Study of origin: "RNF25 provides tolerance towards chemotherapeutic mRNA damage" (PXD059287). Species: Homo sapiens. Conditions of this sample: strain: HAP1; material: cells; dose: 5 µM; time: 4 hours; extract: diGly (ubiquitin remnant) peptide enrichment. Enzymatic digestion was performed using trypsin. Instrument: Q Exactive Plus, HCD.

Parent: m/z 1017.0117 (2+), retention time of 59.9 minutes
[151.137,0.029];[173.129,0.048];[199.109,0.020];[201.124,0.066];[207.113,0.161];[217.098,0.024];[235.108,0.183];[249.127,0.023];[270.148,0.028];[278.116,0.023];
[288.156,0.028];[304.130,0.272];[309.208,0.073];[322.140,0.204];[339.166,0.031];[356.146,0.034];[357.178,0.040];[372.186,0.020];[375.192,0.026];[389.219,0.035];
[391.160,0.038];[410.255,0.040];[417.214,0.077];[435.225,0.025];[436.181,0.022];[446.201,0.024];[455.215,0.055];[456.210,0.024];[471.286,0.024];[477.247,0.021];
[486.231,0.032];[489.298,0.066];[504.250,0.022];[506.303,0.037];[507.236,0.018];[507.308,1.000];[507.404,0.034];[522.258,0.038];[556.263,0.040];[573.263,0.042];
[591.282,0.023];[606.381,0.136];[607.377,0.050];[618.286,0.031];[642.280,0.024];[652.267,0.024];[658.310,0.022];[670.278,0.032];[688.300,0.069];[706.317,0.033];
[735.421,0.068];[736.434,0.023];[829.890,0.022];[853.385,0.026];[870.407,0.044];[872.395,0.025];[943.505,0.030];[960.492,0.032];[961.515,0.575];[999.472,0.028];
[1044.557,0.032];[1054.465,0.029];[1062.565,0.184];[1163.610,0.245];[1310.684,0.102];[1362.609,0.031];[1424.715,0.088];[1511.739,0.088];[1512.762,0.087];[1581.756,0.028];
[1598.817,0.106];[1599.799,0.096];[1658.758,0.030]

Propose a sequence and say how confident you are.
SFSLSSNFTTPEEVPTGTK(+4) - 0.99

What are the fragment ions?
151.137 is y1, 173.129 is int SL-CO, 199.109 is int TP, 201.124 is int SL, 207.113 is a2, 217.098 is b2-H2O, 235.108 is b2, 270.148 is int SLS-H2O, 288.156 is int SLS, 304.130 is b3-H2O, 309.208 is y3, 322.140 is b3, 356.146 is int PEE, 357.178 is int PTGT, 410.255 is y4, 417.214 is b4-H2O, 435.225 is b4, 436.181 is int SSNF, 455.215 is int PEEV, 489.298 is y5-H2O, 504.250 is b5-H2O, 507.308 is y5, 522.258 is b5, 591.282 is b6-H2O, 606.381 is y6, 735.421 is y7, 870.407 is b8, 943.505 is y9-H2O, 961.515 is y9, 1044.557 is y10-H2O, 1062.565 is y10, 1163.610 is y11, 1310.684 is y12, 1424.715 is y13, 1581.756 is y15-NH3

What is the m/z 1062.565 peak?
The peak at m/z 1062.565 comes from y10, that is, the last 10 residues (TPEEVPTGTK), charge 1+.

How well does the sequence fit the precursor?
The calculated m/z comes out at 1017.0042, for an error of +7.4 ppm.

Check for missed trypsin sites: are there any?
The peptide contains none.